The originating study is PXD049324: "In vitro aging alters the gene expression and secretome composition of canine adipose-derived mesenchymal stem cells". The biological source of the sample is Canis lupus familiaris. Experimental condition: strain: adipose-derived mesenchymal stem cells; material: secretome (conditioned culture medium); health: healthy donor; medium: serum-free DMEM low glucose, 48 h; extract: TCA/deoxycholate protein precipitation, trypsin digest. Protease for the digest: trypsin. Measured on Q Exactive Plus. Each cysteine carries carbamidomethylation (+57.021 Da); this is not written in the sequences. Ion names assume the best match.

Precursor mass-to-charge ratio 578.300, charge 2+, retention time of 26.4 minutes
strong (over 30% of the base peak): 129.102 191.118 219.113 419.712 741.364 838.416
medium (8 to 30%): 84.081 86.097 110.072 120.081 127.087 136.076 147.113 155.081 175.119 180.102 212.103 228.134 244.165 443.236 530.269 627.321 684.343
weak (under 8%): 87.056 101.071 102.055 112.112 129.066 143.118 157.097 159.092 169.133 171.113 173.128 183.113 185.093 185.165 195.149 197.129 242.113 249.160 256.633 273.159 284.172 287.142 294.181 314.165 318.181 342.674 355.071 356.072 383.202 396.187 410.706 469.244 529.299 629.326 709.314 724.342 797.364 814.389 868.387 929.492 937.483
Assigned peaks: {"y9": 838.416, "b2": 219.113, "y9^2": 419.712, "a2": 191.118, "y8": 741.364, "int(PG)": 155.081, "imm F": 120.081, "y4": 443.236, "y7": 684.343, "y6": 627.321, "int(PGG)": 212.103, "y1": 175.119, "int(PG-CO)": 127.087, "y5": 530.269, "y6^2": 314.165, "int(PGGPS)": 396.187, "int(PS-CO)": 157.097, "y7^2": 342.674, "y9-H2O^2": 410.706, "int(VP)": 197.129, "b3": 318.181, "y10": 937.483, "int(GPS)": 242.113, "int(VP-CO)": 169.133, "int(PS)": 185.093, "y10^2": 469.244, "y8-NH3": 724.342, "imm N": 87.056}
Proposed peptide: AFVPGGPSPGNR 0.99
PTMs: none
Molecular formula: C51H78N16O15
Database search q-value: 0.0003
Order not fixed by the main ion series: A1-F2, P9-N11